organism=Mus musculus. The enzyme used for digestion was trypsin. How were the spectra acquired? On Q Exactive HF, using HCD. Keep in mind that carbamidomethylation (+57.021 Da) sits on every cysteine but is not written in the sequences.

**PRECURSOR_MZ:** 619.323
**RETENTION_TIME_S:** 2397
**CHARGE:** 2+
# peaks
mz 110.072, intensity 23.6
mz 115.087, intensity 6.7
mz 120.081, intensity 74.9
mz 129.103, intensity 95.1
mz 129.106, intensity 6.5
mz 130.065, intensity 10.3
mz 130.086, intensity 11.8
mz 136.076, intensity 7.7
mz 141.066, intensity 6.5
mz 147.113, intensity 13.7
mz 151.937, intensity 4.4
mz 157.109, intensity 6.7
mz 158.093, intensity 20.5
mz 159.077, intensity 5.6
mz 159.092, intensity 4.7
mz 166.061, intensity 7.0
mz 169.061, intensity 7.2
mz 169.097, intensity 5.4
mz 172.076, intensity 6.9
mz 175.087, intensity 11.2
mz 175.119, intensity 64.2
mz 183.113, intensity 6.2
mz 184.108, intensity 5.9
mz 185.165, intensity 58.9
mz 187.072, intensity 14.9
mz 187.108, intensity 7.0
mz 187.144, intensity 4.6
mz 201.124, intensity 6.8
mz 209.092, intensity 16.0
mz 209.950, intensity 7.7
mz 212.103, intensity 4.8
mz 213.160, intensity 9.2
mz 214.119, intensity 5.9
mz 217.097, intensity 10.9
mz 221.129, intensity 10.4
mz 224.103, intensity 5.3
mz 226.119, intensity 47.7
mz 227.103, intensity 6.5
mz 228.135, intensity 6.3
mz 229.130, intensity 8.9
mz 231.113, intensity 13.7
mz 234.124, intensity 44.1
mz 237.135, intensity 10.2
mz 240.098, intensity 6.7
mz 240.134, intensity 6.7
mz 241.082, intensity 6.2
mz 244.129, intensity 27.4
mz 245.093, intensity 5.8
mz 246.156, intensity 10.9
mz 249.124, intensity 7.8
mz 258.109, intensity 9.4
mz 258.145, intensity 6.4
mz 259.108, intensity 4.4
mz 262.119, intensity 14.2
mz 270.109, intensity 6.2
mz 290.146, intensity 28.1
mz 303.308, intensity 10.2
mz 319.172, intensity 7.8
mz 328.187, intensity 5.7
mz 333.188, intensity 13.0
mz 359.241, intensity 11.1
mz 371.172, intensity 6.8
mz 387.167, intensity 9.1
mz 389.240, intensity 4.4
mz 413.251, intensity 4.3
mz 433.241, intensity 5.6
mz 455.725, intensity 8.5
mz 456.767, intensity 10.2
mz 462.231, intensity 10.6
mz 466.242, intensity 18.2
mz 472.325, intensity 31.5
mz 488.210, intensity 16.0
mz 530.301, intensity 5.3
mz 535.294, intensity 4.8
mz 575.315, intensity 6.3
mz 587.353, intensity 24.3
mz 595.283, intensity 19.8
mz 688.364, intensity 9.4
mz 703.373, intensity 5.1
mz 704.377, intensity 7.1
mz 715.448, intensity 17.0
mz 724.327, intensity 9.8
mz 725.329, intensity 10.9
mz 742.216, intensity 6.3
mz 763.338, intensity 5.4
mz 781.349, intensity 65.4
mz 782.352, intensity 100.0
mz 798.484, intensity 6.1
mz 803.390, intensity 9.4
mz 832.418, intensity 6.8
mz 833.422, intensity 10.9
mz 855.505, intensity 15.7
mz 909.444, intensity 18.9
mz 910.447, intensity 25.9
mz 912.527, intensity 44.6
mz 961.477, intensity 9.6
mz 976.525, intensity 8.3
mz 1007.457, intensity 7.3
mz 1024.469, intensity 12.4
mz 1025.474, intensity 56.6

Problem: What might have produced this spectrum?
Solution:
  NFGGM[Oxidation]KDLIAR (99%)

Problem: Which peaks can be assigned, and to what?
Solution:
175.119  y1
246.156  y2
359.241  y3
472.325  y4
587.353  y5
715.448  y6
976.525  y9
262.119  b2
157.109  y1-H2O
158.093  y1-NH3
229.130  y2-NH3
798.484  y7-CH4SO
855.505  y8-CH4SO
912.527  y9-CH4SO
245.093  b2-NH3
234.124  a2
120.081  imm. F